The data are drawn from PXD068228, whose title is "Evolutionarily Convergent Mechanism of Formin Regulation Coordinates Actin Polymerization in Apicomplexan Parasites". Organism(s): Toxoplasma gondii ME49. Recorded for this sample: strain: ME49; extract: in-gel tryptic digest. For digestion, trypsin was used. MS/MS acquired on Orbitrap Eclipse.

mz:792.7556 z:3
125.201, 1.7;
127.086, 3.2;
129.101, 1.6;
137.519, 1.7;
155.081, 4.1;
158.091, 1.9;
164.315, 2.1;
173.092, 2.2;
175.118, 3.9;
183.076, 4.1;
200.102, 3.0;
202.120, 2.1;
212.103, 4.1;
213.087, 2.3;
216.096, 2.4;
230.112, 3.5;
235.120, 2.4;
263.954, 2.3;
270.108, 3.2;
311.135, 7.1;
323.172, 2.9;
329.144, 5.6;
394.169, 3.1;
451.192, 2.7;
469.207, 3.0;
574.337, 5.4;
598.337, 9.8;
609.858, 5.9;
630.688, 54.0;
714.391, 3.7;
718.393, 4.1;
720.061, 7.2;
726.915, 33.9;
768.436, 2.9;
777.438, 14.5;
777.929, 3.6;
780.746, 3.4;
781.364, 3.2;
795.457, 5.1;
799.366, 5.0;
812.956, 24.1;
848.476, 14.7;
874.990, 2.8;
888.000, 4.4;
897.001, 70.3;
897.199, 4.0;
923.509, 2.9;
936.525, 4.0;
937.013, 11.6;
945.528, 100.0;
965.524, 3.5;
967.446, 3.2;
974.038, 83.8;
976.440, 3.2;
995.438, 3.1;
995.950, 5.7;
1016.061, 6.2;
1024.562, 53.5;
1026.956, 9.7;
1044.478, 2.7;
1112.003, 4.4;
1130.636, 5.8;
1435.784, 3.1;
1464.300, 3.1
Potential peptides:
1) EAQTGPPAATPHAPVRPAGPLGAGR (prob. 0.99)
Modified residues: none
Chemical formula: C103H166N34O31
Calculated mass: 2375.2458 Da
Explained intensity: 75%
Interpreted peaks: y(1) = 175.118, y(12)^2 = 574.337, y(13)^2 = 609.858, y(15)^2 = 726.915, y(16)^2 = 777.438, y(17)^2 = 812.956, y(18)^2 = 848.476, y(19)^2 = 897.001, y(20)^2 = 945.528, y(21)^2 = 974.038, y(22)^2 = 1024.562, b(3) = 329.144, y(1)-17 = 158.091, y(12)-17 = 1130.636, y(15)-17 = 1435.784, y(15)-17^2 = 718.393, y(16)-18^2 = 768.436, y(19)-18^2 = 888.000, y(20)-18^2 = 936.525, y(20)-17^2 = 937.013, y(21)-17^2 = 965.524, b(2)-18 = 183.076, b(3)-18 = 311.135, b(5)-18 = 469.207, a(2) = 173.092, int. GP-28 = 127.086, int. GP = 155.081, int. AQ = 200.102, int. QT-28 = 202.120, int. QT-18 = 212.103, int. QT = 230.112, int. PH = 235.120, int. GPPA = 323.172